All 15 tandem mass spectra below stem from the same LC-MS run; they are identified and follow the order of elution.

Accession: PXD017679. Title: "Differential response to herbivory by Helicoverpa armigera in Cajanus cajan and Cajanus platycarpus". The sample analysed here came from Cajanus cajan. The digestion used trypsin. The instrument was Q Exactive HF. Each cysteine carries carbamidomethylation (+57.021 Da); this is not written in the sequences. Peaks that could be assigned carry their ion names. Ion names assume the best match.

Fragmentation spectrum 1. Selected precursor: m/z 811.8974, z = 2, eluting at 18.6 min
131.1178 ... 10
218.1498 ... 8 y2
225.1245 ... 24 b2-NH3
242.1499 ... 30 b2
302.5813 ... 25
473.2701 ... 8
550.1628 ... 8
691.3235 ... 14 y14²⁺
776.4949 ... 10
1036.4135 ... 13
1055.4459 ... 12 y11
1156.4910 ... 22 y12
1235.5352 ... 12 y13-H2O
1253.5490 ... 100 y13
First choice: LQKPTSTSESGSSDAK, 90%

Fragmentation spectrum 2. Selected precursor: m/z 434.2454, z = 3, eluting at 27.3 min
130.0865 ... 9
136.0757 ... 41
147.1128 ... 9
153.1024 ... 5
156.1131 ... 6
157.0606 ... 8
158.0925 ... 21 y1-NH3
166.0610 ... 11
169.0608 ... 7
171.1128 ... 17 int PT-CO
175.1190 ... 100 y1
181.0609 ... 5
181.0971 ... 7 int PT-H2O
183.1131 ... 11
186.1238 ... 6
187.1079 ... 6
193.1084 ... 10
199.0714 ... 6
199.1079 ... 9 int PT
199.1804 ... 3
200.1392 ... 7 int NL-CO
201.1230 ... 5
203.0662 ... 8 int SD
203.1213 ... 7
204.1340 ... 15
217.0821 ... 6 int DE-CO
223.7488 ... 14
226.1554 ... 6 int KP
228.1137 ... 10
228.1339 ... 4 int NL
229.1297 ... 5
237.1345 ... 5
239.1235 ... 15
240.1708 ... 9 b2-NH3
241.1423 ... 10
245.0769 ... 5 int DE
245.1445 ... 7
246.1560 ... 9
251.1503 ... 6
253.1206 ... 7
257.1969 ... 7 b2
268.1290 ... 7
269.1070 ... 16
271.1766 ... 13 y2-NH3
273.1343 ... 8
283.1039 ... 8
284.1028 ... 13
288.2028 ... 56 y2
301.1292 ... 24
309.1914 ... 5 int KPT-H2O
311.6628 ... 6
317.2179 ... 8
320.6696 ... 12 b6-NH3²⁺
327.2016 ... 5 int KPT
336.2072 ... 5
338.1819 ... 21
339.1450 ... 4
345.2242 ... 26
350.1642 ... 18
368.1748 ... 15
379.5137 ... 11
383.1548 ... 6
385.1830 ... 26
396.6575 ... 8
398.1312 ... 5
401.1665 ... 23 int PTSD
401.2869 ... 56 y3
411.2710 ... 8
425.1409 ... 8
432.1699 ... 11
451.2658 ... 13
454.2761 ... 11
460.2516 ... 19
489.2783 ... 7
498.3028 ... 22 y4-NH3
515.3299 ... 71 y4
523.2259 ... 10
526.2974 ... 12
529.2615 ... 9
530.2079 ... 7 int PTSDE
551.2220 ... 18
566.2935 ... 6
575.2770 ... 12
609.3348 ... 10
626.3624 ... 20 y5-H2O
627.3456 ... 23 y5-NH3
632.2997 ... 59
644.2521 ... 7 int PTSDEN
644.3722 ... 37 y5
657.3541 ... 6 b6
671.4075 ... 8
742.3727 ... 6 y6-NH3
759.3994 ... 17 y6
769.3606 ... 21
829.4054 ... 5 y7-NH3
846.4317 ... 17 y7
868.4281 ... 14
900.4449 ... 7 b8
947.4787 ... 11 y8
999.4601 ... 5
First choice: KKPTSDENLLR, 99%
Likely also present: YHMVHGDDVAR, 3+, precursor 433.87. Ions: 246.1560 [y2], 301.1292 [b2], 345.2242 [y3], 432.1699 [b3], 460.2516 [y4], 575.2770 [y5], 632.2997 [y6], 769.3606 [y7], 868.4281 [y8], 999.4601 [y9]

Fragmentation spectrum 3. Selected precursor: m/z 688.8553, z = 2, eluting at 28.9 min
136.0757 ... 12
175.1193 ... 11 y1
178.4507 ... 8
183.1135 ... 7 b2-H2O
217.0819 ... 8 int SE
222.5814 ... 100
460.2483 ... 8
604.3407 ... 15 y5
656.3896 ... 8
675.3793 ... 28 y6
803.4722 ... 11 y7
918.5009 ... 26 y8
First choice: LSEEDKATLQSR, 90%

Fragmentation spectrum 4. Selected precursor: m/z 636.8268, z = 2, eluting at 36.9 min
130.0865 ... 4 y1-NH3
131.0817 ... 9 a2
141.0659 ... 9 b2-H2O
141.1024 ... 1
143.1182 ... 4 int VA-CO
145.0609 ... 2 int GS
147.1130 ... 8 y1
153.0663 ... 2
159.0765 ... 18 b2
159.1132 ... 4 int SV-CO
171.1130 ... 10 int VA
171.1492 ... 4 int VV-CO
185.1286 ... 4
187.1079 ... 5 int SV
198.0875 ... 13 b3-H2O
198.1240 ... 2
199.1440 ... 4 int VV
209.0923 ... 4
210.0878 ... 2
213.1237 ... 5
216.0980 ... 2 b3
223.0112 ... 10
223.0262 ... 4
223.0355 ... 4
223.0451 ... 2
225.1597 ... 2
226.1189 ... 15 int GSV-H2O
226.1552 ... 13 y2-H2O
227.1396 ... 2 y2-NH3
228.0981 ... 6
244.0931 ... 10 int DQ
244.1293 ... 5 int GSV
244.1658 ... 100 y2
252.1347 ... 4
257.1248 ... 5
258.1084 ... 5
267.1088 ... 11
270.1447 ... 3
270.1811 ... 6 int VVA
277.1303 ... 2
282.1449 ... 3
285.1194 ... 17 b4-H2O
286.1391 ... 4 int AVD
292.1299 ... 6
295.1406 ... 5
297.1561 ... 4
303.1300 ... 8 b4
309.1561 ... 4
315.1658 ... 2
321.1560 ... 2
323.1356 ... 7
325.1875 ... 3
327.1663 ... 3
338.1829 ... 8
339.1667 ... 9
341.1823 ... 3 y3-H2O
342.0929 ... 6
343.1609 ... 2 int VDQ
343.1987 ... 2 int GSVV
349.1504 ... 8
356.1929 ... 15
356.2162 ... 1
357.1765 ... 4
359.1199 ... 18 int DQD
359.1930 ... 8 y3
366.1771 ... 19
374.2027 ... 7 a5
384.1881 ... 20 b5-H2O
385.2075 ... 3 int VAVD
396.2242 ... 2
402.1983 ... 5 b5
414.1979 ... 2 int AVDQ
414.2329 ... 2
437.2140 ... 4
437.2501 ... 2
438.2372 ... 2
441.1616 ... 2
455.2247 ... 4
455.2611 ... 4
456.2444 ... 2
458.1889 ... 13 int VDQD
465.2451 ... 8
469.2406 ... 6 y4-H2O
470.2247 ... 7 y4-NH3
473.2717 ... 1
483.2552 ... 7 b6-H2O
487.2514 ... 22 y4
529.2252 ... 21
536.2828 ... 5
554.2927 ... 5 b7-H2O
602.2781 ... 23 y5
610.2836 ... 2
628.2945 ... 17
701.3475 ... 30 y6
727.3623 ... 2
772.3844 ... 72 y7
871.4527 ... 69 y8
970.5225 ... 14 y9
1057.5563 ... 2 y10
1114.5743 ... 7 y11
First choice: GTGSVVAVDQDPK, 99%

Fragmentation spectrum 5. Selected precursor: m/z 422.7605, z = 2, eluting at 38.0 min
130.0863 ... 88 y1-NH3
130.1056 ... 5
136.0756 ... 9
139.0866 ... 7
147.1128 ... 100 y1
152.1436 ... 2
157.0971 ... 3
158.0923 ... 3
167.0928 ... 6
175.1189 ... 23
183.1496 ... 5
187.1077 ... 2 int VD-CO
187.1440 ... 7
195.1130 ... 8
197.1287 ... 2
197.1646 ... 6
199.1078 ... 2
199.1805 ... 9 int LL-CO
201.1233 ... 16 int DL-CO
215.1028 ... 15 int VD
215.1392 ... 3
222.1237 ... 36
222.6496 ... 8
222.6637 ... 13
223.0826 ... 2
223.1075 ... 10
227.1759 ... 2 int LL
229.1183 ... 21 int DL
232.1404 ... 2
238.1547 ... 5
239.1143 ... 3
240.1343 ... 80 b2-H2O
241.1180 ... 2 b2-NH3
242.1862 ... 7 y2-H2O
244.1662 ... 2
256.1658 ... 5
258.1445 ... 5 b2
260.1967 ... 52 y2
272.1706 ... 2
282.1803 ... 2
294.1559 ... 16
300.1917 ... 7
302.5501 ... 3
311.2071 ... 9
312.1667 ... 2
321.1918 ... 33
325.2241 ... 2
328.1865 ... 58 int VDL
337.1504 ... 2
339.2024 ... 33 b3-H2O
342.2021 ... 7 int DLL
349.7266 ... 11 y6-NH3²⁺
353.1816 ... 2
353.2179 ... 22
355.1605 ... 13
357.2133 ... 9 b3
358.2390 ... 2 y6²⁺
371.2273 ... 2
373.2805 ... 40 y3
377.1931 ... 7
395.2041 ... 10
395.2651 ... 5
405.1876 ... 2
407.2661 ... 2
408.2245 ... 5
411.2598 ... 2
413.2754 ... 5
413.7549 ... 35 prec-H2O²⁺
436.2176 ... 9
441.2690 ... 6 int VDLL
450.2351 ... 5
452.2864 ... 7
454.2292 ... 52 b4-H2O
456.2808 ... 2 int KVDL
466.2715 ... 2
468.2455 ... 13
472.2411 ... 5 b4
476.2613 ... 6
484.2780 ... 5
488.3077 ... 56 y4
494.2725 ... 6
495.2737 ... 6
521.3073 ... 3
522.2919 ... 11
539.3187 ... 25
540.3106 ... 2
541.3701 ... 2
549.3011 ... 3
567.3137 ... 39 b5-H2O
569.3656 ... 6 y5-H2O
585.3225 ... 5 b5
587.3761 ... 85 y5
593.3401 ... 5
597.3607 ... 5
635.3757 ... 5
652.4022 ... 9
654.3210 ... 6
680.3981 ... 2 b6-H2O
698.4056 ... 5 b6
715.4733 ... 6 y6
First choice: EKVDLLK, 99%

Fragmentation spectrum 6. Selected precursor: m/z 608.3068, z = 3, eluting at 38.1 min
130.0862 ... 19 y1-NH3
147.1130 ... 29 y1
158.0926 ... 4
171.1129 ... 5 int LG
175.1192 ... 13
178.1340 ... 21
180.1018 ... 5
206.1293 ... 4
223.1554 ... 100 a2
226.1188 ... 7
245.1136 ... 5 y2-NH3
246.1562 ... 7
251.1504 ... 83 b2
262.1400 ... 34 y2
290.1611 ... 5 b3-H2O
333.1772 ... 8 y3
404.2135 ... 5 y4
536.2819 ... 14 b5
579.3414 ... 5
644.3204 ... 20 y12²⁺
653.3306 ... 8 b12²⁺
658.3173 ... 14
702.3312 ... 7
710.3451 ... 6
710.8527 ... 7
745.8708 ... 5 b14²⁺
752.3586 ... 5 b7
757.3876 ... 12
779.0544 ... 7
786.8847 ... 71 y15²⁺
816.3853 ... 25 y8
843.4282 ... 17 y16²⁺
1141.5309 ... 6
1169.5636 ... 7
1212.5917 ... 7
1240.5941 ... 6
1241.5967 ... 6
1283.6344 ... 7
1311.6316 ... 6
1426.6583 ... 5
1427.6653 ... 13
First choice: HLGLDSERVPSNNAADK, 99%

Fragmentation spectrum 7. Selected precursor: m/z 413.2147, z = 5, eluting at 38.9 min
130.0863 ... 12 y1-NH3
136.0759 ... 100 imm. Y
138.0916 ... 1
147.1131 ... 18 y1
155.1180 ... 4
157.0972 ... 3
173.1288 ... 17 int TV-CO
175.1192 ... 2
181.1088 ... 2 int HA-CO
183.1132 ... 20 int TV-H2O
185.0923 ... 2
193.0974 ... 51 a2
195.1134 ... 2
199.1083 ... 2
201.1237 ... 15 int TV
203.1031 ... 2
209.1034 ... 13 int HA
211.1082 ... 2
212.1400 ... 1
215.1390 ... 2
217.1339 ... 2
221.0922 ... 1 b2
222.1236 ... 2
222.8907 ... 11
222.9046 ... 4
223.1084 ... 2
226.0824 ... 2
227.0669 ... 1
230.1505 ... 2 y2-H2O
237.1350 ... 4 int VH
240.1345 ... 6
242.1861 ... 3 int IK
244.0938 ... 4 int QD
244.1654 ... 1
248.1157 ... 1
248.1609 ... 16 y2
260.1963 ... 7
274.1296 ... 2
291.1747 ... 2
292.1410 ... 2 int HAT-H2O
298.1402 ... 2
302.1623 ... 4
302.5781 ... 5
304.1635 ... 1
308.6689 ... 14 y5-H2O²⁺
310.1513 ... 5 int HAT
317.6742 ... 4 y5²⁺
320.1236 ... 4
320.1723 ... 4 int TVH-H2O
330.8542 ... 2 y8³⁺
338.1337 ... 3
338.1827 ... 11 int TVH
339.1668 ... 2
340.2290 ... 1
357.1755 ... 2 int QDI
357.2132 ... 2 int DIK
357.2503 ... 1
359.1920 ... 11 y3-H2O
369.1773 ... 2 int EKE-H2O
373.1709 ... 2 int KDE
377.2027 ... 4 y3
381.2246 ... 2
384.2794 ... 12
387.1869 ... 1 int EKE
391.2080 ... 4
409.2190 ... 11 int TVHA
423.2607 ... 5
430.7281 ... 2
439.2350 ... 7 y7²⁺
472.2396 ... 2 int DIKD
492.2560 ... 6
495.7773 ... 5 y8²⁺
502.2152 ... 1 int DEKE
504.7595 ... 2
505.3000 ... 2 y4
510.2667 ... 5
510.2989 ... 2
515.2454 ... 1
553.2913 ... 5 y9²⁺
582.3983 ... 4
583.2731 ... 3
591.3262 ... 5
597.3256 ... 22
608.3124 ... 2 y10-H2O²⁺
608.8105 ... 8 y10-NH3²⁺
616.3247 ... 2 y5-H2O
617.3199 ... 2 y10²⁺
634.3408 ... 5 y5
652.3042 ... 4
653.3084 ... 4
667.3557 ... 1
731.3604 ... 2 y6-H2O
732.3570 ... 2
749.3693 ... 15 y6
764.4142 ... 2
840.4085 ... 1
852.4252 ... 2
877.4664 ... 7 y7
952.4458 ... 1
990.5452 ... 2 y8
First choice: GYTVHATVQDIKDEKETK, 99%

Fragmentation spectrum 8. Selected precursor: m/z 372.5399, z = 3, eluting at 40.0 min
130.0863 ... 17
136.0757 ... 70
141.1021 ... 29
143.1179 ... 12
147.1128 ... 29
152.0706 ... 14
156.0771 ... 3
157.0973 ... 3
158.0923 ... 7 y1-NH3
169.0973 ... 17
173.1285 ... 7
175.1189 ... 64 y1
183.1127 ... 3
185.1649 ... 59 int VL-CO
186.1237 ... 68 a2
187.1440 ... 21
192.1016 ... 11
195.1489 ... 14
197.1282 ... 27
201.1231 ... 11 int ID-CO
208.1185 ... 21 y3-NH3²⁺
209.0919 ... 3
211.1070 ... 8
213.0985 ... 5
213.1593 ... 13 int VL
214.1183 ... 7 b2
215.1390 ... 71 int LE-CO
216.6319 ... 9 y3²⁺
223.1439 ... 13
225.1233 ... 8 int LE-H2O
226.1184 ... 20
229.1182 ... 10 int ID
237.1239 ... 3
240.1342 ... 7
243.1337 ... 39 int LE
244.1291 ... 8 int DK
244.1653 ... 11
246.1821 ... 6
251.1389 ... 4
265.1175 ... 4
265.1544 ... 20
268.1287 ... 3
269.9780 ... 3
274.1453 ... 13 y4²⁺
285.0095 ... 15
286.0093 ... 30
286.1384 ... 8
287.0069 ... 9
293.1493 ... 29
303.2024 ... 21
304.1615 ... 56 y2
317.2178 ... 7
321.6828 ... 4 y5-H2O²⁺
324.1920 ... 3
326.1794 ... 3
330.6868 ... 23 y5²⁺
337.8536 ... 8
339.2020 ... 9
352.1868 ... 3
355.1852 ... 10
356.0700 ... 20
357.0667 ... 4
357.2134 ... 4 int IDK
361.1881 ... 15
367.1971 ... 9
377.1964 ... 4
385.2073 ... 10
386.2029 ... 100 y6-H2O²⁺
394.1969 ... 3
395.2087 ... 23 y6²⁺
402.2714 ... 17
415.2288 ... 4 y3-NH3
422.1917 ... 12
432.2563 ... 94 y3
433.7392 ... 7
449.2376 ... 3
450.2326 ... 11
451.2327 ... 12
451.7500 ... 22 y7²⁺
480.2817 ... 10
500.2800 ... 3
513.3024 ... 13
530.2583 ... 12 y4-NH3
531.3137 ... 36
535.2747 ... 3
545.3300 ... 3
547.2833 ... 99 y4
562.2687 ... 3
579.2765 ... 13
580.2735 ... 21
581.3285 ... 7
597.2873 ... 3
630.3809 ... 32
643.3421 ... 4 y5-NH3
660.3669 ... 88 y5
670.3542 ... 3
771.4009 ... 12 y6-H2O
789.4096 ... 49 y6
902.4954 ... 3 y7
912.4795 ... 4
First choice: NVLEIDKER, 99%

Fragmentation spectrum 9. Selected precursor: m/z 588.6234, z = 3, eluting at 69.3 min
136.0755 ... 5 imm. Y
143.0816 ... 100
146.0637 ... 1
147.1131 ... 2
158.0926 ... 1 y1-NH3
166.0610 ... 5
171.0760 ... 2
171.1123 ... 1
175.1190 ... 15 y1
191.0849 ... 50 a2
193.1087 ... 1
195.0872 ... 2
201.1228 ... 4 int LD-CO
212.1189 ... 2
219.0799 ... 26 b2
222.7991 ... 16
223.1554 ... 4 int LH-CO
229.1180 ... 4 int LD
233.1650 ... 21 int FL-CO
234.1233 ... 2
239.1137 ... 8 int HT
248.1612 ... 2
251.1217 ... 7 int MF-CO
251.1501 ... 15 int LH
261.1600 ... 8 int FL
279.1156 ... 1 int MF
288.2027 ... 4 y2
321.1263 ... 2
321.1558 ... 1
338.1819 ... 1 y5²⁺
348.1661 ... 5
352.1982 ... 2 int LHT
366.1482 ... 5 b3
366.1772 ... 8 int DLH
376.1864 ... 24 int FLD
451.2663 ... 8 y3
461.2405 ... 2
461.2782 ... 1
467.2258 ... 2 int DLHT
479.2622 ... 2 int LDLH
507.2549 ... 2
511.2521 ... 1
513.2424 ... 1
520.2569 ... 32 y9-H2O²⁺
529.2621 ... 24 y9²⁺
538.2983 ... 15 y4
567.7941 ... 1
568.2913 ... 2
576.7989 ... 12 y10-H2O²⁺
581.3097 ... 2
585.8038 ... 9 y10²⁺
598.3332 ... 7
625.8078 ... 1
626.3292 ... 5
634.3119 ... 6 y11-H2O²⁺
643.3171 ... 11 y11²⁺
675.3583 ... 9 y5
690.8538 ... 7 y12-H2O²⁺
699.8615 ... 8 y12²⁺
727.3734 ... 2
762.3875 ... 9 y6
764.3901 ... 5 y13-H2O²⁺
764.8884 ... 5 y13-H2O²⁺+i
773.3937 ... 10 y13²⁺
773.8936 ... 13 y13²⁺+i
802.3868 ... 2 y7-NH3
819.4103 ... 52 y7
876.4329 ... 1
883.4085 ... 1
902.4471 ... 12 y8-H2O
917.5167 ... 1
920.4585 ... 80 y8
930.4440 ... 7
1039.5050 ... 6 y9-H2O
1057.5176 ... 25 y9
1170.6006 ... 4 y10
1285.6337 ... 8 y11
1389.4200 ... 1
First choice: SMFLDLHTGSHSYLR, 99%

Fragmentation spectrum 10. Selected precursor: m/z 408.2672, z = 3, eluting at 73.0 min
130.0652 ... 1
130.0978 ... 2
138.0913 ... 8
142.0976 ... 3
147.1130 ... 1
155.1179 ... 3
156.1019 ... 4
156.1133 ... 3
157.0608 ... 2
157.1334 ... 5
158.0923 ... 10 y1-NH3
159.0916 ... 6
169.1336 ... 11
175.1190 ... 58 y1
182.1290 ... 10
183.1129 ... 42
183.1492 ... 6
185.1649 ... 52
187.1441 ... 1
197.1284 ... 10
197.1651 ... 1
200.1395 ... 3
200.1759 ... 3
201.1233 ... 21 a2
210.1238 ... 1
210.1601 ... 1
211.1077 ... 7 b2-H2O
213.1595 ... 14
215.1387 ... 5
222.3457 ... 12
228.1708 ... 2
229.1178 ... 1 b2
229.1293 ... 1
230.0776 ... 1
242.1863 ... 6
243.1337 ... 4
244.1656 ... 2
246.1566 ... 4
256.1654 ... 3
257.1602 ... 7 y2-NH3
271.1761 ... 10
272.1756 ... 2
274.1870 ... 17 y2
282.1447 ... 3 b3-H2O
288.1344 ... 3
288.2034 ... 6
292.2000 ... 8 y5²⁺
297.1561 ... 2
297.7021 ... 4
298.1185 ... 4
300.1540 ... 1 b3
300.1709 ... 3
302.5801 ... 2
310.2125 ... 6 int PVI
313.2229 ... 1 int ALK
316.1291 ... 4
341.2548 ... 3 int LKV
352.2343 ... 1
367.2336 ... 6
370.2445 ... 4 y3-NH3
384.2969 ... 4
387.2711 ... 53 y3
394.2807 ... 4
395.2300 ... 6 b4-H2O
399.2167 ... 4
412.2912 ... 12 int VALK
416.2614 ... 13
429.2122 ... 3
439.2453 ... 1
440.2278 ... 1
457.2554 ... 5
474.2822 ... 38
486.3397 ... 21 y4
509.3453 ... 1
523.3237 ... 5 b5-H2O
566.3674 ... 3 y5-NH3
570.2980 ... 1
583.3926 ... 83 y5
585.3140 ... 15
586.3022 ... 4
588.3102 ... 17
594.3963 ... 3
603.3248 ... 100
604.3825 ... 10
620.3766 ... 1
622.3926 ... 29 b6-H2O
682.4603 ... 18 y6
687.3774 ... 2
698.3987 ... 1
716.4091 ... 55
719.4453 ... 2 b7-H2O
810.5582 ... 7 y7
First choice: EVALKVPVIVR, 99%

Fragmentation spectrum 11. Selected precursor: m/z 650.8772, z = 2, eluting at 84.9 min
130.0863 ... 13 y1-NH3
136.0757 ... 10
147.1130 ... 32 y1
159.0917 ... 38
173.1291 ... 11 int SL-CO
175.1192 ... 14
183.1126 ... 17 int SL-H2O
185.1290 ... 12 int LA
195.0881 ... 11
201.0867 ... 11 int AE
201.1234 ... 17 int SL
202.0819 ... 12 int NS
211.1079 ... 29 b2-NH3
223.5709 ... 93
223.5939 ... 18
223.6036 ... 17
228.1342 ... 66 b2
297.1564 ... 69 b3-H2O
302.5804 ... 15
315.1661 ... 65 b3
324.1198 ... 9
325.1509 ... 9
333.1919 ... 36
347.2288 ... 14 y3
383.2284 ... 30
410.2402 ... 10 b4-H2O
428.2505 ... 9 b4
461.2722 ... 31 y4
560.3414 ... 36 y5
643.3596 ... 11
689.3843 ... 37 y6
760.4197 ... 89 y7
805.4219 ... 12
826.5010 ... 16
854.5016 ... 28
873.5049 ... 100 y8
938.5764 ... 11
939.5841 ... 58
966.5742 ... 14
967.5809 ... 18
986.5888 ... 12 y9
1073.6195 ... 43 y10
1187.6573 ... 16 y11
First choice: INSLLAEVNSLK, 99%

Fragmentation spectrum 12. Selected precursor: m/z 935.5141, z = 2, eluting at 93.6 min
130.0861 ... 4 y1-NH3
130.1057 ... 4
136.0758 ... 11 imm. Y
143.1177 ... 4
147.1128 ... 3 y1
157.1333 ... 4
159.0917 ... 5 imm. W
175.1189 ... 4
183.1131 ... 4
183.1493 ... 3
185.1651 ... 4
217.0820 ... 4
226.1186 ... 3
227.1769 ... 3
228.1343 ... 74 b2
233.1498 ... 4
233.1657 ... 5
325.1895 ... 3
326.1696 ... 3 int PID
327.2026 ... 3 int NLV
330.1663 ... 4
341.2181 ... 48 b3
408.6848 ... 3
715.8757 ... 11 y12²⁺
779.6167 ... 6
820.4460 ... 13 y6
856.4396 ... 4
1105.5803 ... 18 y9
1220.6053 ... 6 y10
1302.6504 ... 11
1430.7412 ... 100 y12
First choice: INLVPIDLGDRPAWYK, 90%

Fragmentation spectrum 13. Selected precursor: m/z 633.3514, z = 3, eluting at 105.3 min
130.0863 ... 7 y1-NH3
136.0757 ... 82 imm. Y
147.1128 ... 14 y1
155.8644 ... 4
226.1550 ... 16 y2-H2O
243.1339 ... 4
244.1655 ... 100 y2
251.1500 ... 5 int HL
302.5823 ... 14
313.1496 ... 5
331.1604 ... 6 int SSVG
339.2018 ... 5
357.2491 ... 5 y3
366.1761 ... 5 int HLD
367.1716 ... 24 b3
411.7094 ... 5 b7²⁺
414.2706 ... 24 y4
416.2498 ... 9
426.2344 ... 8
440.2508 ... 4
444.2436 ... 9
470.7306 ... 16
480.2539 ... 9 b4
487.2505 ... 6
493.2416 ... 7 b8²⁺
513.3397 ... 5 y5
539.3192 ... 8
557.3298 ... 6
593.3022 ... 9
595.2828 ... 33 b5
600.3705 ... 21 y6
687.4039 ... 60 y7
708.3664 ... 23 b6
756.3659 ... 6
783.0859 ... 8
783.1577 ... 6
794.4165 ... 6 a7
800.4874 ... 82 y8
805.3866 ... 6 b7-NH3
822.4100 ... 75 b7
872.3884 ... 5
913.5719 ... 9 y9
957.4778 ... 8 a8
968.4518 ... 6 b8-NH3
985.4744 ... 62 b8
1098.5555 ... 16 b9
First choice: TQHLDLNYILSSVGLPK, 99%

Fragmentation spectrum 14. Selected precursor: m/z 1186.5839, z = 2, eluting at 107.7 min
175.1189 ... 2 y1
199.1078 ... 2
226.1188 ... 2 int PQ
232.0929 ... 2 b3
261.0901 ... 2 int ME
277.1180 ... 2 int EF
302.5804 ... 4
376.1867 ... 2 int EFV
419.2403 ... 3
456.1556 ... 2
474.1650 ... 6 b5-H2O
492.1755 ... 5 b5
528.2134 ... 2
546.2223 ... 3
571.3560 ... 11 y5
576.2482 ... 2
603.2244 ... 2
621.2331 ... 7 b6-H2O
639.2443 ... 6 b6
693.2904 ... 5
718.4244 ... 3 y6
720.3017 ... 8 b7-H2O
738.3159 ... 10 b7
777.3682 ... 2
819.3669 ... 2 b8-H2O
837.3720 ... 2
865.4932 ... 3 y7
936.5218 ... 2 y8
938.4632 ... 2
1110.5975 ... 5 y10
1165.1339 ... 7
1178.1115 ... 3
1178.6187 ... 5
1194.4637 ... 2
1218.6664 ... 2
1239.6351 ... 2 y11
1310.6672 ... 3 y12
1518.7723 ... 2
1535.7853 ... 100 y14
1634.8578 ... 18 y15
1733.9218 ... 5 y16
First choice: SGSMEFVVPQAESSAFFPISVR, 99%

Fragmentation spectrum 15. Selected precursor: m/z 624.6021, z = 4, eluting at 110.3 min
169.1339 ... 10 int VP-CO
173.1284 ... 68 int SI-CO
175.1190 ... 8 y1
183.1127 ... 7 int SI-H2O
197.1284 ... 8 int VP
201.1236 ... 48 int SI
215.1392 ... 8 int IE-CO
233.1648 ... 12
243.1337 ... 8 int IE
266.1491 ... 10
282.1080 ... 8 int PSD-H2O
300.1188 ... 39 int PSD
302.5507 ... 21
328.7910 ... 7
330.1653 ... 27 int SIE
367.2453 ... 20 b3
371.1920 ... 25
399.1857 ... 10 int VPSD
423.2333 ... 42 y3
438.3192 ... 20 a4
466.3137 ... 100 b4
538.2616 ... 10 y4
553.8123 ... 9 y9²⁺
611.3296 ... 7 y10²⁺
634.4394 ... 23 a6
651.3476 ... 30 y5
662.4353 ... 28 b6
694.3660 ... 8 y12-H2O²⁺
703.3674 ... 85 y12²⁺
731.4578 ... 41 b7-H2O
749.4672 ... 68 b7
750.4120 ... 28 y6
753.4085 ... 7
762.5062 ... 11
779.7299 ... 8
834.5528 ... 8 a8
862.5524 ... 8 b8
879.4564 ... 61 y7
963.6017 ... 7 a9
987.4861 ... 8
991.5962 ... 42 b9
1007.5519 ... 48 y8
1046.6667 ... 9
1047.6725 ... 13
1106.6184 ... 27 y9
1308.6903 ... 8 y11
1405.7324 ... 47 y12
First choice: RPLVPVSIEVPSDVKEVLDTFR, 99%